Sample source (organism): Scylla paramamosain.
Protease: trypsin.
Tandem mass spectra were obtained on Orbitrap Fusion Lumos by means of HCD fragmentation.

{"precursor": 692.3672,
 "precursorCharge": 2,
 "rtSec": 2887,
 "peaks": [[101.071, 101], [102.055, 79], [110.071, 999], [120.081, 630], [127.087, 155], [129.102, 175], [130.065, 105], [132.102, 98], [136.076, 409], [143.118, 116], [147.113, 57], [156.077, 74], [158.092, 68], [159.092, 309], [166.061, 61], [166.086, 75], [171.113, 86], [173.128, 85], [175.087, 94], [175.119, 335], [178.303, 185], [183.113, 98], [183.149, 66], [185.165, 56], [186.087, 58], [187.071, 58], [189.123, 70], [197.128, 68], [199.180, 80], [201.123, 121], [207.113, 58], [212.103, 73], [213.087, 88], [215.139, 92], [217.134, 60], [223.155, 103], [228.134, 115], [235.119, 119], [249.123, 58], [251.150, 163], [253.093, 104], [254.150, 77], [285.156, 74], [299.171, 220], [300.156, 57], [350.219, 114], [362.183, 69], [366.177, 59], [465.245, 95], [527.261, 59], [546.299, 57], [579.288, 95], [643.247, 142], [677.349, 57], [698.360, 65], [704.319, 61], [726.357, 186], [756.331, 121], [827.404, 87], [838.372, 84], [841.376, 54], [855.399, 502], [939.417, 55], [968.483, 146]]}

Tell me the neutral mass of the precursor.
The m/z less the proton mass (1.00728), all multiplied by 2, is 1382.720 Da.

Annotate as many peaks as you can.
132.102 y1 +L | 189.123 y2 +G | 350.219 b3 +VLH | 465.245 b4 +D | 579.288 b5 +N | 726.357 b6 +F | 855.399 b7 +E | 968.483 b8 +I | 171.113 y2-H2O | 299.171 y3-H2O | 300.156 y3-NH3 | 838.372 b7-NH3 | 185.165 a2 | 698.360 a6 | 827.404 a7 | 285.156 VQG internal | 366.177 LHD internal | 101.071 immonium Q | 102.055 immonium E | 110.071 immonium H | 120.081 immonium F

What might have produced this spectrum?
VLHDNFEIVQGL
ID confidence: almost certain

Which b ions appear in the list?
b3, b4, b5, b6, b7 and b8.

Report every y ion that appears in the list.
y1 and y2.

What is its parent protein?
Glyceraldehyde-3-phosphate dehydrogenase (GAPDH, J7H926), residues 160 to 171 (shared; other genes: 3).